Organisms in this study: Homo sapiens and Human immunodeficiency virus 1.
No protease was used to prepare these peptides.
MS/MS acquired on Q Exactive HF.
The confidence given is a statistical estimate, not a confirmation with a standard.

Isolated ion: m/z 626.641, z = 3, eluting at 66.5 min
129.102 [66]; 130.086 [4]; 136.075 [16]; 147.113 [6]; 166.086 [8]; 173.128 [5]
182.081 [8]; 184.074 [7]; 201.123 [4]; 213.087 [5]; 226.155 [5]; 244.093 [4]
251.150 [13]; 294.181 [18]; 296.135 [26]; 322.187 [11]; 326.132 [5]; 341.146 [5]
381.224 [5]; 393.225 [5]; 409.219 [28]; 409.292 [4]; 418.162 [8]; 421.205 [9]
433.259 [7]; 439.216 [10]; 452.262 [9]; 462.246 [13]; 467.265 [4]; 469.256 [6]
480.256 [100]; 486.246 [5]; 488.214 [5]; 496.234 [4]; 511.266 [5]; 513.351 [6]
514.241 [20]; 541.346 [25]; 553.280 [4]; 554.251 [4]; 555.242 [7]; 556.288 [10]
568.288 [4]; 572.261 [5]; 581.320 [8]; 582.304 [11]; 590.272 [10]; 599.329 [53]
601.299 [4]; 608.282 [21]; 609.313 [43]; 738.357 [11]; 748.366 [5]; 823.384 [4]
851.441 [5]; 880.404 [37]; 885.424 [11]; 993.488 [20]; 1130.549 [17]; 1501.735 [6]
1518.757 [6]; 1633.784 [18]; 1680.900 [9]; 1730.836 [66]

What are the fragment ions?
129.102 = y1-18; 1730.836 = y15; 880.404 = y8; 993.488 = y9; 294.181 = y2; 1633.784 = y14; 1130.549 = y10; 738.357 = internal PDQFIH; 885.424 = b7; 1518.757 = y13; 147.113 = y1; 1501.735 = y13-17; 488.214 = b4; 748.366 = b6; 341.146 = internal PDQ; 823.384 = y7; 601.299 = internal PDQFI; 130.086 = y1-17

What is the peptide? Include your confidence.
FPDQFIHLGGDEVEFK
Chance of being right: 0.99